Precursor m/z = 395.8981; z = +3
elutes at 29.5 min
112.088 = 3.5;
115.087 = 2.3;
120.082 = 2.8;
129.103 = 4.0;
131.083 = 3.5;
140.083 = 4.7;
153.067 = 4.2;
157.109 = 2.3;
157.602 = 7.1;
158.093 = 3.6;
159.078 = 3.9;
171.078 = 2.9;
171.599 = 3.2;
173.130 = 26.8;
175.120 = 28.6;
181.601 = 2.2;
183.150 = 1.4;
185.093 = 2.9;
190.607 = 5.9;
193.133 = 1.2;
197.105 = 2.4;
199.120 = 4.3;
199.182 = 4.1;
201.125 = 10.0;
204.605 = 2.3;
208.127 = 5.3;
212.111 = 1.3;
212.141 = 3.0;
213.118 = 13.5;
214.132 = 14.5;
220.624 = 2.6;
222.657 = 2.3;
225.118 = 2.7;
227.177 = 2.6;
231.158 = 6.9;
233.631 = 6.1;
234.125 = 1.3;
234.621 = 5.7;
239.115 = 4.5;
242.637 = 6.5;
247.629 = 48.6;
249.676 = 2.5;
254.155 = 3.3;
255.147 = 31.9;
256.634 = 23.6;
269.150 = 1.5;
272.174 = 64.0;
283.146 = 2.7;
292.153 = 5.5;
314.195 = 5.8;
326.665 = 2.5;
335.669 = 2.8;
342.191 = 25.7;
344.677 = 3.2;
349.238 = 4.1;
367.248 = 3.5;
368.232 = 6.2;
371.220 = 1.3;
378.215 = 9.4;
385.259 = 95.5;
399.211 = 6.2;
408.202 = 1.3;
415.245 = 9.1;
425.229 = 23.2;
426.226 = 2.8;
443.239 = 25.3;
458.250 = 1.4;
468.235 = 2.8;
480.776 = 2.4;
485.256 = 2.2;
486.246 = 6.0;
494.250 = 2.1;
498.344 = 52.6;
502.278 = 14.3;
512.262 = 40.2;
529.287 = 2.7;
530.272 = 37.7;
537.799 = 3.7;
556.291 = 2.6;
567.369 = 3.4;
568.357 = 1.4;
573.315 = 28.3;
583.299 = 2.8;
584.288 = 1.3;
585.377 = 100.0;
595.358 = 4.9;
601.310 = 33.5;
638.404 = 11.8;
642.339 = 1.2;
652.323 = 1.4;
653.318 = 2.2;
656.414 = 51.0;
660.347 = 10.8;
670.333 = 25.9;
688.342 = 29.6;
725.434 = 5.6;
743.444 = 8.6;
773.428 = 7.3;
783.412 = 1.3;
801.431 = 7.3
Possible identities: {"RGQTSASILPR": 0.99}
Modified residues: none
Chemical formula: C49H88N18O16
Source protein: Ciliated left-right organizer ZP-N domains-containing protein (CIROZ, Q8N9H9)
Position in protein: 445-455
Measured neutral mass: 1184.672 Da
Residues whose order the peaks leave open: R1-G2
Fragment matches: {"175.12": "y_1", "272.17": "y_2", "385.26": "y_3", "193.13": "y_3^2+", "498.34": "y_4", "249.68": "y_4^2+", "585.38": "y_5", "656.41": "y_6", "743.44": "y_7", "214.13": "b_2", "342.19": "b_3", "171.60": "b_3^2+", "443.24": "b_4", "530.27": "b_5", "601.31": "b_6", "688.34": "b_7", "344.68": "b_7^2+", "801.43": "b_8", "157.11": "y_1-18", "158.09": "y_1-17", "255.15": "y_2-17", "367.25": "y_3-18", "368.23": "y_3-17", "567.37": "y_5-18", "638.40": "y_6-18", "725.43": "y_7-18", "197.11": "b_2-17", "425.23": "b_4-18", "213.12": "b_4-18^2+", "512.26": "b_5-18", "256.63": "b_5-18^2+", "583.30": "b_6-18", "584.29": "b_6-17", "292.15": "b_6-18^2+", "670.33": "b_7-18", "335.67": "b_7-18^2+", "783.41": "b_8-18", "314.20": "a_3", "415.25": "a_4", "502.28": "a_5", "573.32": "a_6", "660.35": "a_7", "773.43": "a_8", "131.08": "SA-28 internal", "159.08": "SA internal", "173.13": "SI-28 internal", "199.18": "IL-28 internal", "201.13": "SI internal", "227.18": "IL internal", "112.09": "R-17 immonium"}

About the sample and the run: Species: Homo sapiens. Digested with trypsin. Frag. method: HCD.